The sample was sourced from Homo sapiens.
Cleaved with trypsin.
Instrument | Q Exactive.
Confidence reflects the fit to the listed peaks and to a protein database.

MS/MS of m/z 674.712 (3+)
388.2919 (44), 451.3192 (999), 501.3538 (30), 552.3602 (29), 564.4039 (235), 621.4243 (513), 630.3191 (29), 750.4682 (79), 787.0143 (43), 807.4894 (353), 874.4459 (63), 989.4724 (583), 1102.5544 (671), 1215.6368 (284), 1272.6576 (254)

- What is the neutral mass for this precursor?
  Computed: 2021.114 Da. Method: (m/z − 1.00728) × 3.

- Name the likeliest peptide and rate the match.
  SGETVRLMDLLGEGLK[+304.2071]
Probability correct: 0.99

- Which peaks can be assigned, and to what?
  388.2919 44 ?
451.3192 999 y1
501.3538 30 ?
552.3602 29 ?
564.4039 235 y2
621.4243 513 y3
630.3191 29 b6
750.4682 79 y4
787.0143 43 ?
807.4894 353 y5
874.4459 63 b8
989.4724 583 b9
1102.5544 671 b10
1215.6368 284 b11
1272.6576 254 b12

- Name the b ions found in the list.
  b6, b8, b9, b10, b11 and b12.

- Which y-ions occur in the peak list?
  y1, y2, y3, y4 and y5.